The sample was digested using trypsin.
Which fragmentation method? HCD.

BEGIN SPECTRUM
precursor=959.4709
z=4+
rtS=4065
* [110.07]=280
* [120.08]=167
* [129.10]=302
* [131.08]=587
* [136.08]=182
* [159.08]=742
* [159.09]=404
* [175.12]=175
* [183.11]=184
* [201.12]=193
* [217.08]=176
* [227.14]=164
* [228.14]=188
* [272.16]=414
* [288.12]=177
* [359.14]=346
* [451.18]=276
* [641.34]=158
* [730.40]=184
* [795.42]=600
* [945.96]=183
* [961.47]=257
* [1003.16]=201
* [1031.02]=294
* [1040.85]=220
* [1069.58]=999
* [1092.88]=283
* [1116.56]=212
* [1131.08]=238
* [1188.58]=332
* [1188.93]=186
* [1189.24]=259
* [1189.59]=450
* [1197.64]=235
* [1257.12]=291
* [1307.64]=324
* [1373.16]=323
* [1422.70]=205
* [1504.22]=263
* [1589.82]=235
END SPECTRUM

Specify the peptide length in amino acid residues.
A total of 36 residues.

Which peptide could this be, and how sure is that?
SALSEAGVIYVMTHDSIGLGEDGPTHQPIEHLASFR (99%)

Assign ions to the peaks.
110.07 H immonium, 120.08 F immonium, 131.08 a2, 136.08 Y immonium, 159.08 b2, 175.12 y1, 183.11 int LS-H2O, 201.12 int LS, 217.08 int SE, 228.14 int AGV, 272.16 b3, 288.12 int SEA, 730.40 y6, 795.42 y14²⁺, 945.96 y17²⁺, 1003.16 y27³⁺, 1031.02 y19²⁺, 1040.85 y28³⁺, 1069.58 y9, 1092.88 y30³⁺, 1116.56 y31³⁺, 1131.08 y21²⁺, 1188.58 y22²⁺, 1197.64 y10, 1257.12 y23²⁺, 1307.64 y24²⁺, 1373.16 y25²⁺, 1422.70 y26²⁺, 1504.22 y27²⁺, 1589.82 y14

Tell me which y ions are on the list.
y1, y6, y9, y10, y14, y17, y19, y21, y22, y23, y24, y25, y26, y27, y28, y30 and y31.

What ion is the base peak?
At m/z 1069.58: y9, corresponding to the last 9 residues (PIEHLASFR), charge 1+.